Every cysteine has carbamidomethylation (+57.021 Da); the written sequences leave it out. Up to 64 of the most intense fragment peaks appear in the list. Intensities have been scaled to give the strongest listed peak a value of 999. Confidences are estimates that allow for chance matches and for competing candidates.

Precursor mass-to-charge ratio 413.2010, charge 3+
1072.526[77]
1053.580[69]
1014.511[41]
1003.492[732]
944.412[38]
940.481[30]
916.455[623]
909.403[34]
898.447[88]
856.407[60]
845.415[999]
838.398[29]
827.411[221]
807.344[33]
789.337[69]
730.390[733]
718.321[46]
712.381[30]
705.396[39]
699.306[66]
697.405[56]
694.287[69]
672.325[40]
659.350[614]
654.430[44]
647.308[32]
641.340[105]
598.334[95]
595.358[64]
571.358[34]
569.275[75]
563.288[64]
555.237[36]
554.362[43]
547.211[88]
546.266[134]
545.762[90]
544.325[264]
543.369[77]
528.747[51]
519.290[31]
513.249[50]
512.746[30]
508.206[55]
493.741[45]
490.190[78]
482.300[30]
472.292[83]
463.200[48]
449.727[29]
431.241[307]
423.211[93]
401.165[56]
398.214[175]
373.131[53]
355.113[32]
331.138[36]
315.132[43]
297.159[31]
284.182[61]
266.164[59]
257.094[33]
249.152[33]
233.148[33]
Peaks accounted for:
m/z 431.241: y3 +FHK
m/z 544.325: y4 +L
m/z 659.350: y5 +D
m/z 730.390: y6 +A
m/z 845.415: y7 +D
m/z 423.211: y7²⁺
m/z 916.455: y8 +A
m/z 1003.492: y9 +S
m/z 545.762: y10²⁺ +S
m/z 508.206: b5
m/z 807.344: b8 +ADL
m/z 266.164: y2-H2O
m/z 641.340: y5-H2O
m/z 712.381: y6-H2O
m/z 827.411: y7-H2O
m/z 898.447: y8-H2O
m/z 449.727: y8-H2O²⁺
m/z 490.190: b5-H2O
m/z 789.337: b8-H2O
m/z 513.249: int. DLFH
Possible peptides:
- FSSADADLFHK (prob. 99%)
PTMs: none | Molecular formula: C56H80N14O18 | Error: +3.0 ppm | Share of listed intensity explained: 69% | Bond coverage: 8 of 10 | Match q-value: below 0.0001 | Measured neutral mass: 1236.581 Da

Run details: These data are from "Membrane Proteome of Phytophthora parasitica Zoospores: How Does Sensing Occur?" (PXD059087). Sampled organism(s): Phytophthora nicotianae. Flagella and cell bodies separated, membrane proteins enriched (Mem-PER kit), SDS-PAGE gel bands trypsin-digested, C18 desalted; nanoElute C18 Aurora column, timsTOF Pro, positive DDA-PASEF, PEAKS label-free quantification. Sample conditions: material: zoospore flagella membrane fraction; time: zoospore stage; medium: V8 liquid medium, then 2% water agar for 7 days, zoospores released in water; extract: membrane-enriched (Mem-PER), SDS-PAGE gel band in-gel tryptic digest. Proteins were digested with trypsin. Acquisition was done on timsTOF Pro.